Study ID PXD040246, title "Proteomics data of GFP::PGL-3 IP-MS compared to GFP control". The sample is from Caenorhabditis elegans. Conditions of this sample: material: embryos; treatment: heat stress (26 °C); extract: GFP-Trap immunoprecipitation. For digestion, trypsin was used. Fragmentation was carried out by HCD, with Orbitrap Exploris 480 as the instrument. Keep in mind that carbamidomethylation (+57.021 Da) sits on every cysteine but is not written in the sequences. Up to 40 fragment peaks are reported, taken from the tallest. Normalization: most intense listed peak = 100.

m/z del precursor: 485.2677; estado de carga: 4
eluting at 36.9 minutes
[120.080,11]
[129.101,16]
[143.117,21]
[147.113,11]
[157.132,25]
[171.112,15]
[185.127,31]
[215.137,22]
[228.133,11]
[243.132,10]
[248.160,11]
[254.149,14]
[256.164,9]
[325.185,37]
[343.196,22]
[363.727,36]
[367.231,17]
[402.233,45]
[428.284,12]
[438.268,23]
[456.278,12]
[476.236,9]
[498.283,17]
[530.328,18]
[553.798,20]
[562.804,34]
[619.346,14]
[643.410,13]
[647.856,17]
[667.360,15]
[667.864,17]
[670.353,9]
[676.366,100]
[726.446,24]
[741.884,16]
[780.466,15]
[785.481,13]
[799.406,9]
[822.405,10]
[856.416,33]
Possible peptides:
#1 LAASIMGGLENTHIKPGTK (prob. 99%)
Modifications: none | Molecular formula: C84H144N24O26S | Theoretical neutral mass: 1937.0404 Da | Matched intensity: 77% | Bonds covered: 15 of 18 | Source protein: rRNA 2'-O-methyltransferase fibrillarin (fib-1, Q22053) | Protein's organism: Caenorhabditis elegans | Measured neutral mass: 1937.042 Da | Order not fixed by the main ion series: L1-A2, N11-T12, P16-G17
Peak annotations: 129.101 = y1-H2O, 143.117 = internal GL-CO, 147.113 = y1, 157.132 = a2, 171.112 = internal GL, 185.127 = b2, 215.137 = internal LE-CO, 228.133 = internal GGL, 243.132 = internal LE, 248.160 = y2, 256.164 = b3, 325.185 = b4-H2O, 343.196 = b4, 402.233 = y4, 428.284 = a5, 438.268 = b5-H2O, 456.278 = b5, 498.283 = y9(2+), 530.328 = y5, 553.798 = y10-H2O(2+), 562.804 = y10(2+), 619.346 = y11(2+), 643.410 = y6, 647.856 = y12(2+), 667.360 = y13-H2O(2+), 667.864 = y13-H2O(2+)+i, 676.366 = y13(2+), 741.884 = y14(2+), 780.466 = y7